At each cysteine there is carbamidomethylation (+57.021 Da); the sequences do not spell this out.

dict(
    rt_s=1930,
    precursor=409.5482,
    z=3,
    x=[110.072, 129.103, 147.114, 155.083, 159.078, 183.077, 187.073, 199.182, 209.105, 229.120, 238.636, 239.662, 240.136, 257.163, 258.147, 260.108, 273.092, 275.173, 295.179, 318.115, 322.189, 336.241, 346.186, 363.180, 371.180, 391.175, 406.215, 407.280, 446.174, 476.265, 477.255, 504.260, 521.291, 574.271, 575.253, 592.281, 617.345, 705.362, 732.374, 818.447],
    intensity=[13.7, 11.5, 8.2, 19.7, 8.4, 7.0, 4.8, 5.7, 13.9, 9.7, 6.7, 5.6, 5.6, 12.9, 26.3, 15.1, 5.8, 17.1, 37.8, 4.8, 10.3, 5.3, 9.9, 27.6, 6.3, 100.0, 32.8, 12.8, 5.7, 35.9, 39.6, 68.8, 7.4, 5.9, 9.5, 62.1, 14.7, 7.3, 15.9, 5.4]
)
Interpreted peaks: b4-H2O (391.175); b5-H2O (504.260); y5 (592.281); y4 (477.255); y3 (406.215); y2-NH3 (258.147); y2 (275.173); b7-H2O (732.374); internal-MQ (260.108); b6-H2O (617.345); internal-AH (209.105); Imm-H (110.072); y2-H2O (257.163); y1-H2O (129.103); internal-AHI (322.189); internal-IN[Deamidated] (229.120); y5-NH3 (575.253); internal-N[Deamidated]A-CO (159.078); y1 (147.114); y6 (705.362); b2-H2O (183.077); internal-N[Deamidated]AMQ (446.174); y7 (818.447); internal-N[Deamidated]A (187.073); internal-N[Deamidated]AM (318.115)
Proposed sequence: EAAHIIN[Deamidated]AMQK
Certainty: firm, 99%
Modified residues: deamidation on N7
Error: +8.4 ppm
Bond coverage: 7 of 10
Protein: Serine/threonine-protein kinase Nek11 (NEK11, Q8NG66)
Organism: Homo sapiens
Observed mass: 1225.623 Da
Order taken from the database: E1-H4

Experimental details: The analysed material came from Homo sapiens. The protease here was trypsin. Note that fragmentation was by HCD.